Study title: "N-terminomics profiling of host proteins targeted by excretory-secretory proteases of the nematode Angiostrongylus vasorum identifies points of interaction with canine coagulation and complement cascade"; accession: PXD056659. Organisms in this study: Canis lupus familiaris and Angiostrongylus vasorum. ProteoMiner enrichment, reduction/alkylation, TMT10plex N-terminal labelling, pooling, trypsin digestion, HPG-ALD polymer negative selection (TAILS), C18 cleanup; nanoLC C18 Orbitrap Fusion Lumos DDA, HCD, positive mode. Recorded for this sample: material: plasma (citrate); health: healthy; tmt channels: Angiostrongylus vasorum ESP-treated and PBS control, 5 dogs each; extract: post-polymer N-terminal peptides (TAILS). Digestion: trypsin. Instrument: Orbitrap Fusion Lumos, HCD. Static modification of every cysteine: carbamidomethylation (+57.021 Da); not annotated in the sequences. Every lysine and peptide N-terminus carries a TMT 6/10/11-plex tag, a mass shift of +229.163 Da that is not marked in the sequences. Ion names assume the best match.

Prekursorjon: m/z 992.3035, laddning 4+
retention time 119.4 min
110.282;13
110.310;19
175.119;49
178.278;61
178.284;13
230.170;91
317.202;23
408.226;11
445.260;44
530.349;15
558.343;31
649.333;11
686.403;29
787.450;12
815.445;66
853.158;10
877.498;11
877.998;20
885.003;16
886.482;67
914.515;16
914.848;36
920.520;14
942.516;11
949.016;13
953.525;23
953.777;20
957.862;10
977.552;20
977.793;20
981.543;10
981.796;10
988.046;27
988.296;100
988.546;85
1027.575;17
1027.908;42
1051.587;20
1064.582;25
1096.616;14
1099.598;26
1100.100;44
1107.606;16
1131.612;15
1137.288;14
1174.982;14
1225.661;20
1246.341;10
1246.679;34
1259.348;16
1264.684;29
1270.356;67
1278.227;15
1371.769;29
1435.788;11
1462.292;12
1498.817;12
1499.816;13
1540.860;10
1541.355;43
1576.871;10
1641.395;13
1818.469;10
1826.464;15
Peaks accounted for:
y1 +R: 175.119
y5: 649.333
y10++: 877.498
y14++: 1099.598
y15++ +K: 1278.227
y16+++ +W: 914.515
y17++ +E: 1435.788
y19++ +PL: 1540.860
y19+++: 1027.575
b1 +S: 317.202
b2 +Q: 445.260
b3 +L: 558.343
b4 +Q: 686.403
b5 +E: 815.445
b6 +A: 886.482
b8 +PL: 1096.616
b9 +E: 1225.661
b11++ +WK: 885.003
b12++ +A: 920.520
b24+++: 1264.684
a3: 530.349
a5: 787.450
precursor-NH3++++: 988.046
cleaved tag: 230.170
y10++ 13C: 877.998
y16+++ 13C: 914.848
precursor-NH3++++ 13C: 988.296
precursor-NH3++++ 13C2: 988.546
y19+++ 13C: 1027.908
y14++ 13C: 1100.100
Suggested sequence: SQLQEAPLEWKALMEMKQMKMTLER
Confidence: 99%
Modified residues: only the fixed ones; Formula: C164[13C]16H301N39[15N]4O47S4; Monoisotopic mass: 3965.1786 Da; Precursor mass error: +1.6 ppm; Backbone bonds with an ion: 14 of 24; Precursor neutral mass: 3965.185 Da; Residues whose order the peaks leave open: P7-L8, L13-E15, M16-K20, M21-E24